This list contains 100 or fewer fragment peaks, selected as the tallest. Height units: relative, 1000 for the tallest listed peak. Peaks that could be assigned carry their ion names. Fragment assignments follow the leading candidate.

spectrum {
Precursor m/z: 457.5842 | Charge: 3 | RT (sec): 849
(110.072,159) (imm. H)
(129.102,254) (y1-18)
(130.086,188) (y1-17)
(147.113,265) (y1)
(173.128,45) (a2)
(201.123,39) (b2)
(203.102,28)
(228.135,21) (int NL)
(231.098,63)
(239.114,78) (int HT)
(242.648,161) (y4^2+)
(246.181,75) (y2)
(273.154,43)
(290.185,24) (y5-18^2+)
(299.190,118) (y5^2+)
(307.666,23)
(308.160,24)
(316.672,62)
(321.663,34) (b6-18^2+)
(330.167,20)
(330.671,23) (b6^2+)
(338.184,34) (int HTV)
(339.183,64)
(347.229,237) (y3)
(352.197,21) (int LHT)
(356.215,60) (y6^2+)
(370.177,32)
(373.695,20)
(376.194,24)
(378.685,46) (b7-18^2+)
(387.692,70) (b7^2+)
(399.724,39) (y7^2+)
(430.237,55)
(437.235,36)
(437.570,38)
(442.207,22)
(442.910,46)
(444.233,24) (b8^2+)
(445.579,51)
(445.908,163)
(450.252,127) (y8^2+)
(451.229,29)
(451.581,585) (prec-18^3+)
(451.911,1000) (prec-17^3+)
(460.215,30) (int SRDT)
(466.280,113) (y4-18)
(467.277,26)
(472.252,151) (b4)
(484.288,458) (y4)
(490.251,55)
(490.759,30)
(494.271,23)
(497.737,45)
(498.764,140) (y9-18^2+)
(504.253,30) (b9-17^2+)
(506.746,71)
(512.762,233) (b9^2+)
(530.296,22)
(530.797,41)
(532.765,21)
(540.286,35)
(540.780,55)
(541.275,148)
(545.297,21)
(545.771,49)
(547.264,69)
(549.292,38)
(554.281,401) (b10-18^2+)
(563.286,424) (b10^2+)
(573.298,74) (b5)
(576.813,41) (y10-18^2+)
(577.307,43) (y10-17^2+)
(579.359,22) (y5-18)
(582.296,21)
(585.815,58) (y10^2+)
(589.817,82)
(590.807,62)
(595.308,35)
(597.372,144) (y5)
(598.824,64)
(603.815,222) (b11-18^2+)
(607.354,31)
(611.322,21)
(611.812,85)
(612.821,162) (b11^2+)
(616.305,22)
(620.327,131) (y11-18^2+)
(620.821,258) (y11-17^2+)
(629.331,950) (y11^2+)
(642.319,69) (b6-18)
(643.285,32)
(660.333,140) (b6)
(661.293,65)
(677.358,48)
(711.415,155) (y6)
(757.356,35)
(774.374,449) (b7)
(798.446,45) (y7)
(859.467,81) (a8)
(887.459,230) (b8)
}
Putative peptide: ISRDTSNLHTVK
Conf.: very strong
PTMs: none
Calculated monoisotopic mass: 1369.7314 Da
Share of listed intensity explained: 80%
Bonds covered: 10 of 11
Order not fixed by the main ion series: R3-D4

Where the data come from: Conditions of this sample: run type: standard. Fragmentation | HCD. The sample consists of synthetic peptides.